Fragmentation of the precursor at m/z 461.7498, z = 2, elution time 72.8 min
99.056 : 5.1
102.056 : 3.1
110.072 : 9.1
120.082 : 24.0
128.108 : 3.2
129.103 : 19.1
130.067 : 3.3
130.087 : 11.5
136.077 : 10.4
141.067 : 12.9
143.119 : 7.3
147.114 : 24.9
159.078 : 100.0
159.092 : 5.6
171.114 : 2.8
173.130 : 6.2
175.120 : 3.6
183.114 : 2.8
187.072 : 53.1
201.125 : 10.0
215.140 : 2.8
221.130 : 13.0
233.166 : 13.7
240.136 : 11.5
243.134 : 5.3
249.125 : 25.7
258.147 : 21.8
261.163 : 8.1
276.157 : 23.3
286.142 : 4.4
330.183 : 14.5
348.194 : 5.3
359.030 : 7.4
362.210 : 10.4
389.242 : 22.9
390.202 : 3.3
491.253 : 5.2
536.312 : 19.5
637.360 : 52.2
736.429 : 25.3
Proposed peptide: DAVTFLEK
Confidence in the match: 0.99
Mods: none; Molecular formula: C42H67N9O14; Monoisotopic mass: 921.4807 Da; Mass error: +4.7 ppm; Intensity explained: 88%; Bonds covered: 6 of 7; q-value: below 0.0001; Protein match: 26S proteasome non-ATPase regulatory subunit 13 (693113, Q2F5J1); Position in protein: 99-106; Stretches of unproven order: D1-A2
Annotated peaks: 147.114: y1 +K, 276.157: y2 +E, 389.242: y3 +L, 536.312: y4 +F, 637.360: y5 +T, 736.429: y6 +V, 187.072: b2 +DA, 286.142: b3 +V, 129.103: y1-H2O, 130.087: y1-NH3, 159.078: a2, 258.147: a3, 143.119: int AV-CO, 171.114: int AV, 173.130: int VT-CO, 183.114: int VT-H2O, 201.125: int VT, 215.140: int LE-CO, 221.130: int TF-CO, 233.166: int FL-CO, 243.134: int LE, 249.125: int TF, 261.163: int FL, 330.183: int VTF-H2O, 348.194: int VTF, 362.210: int TFL, 390.202: int FLE, 491.253: int TFLE, 102.056: E immonium, 120.082: F immonium

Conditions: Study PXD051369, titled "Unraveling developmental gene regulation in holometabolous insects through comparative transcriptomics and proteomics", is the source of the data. Organism of origin: Bombyx mori. Recorded for this sample: material: whole animal; time: egg, freshly laid (white); stage: egg. Cleaved with trypsin. The peptide ions were fragmented by HCD; the mass spectrometer was Orbitrap Exploris 480.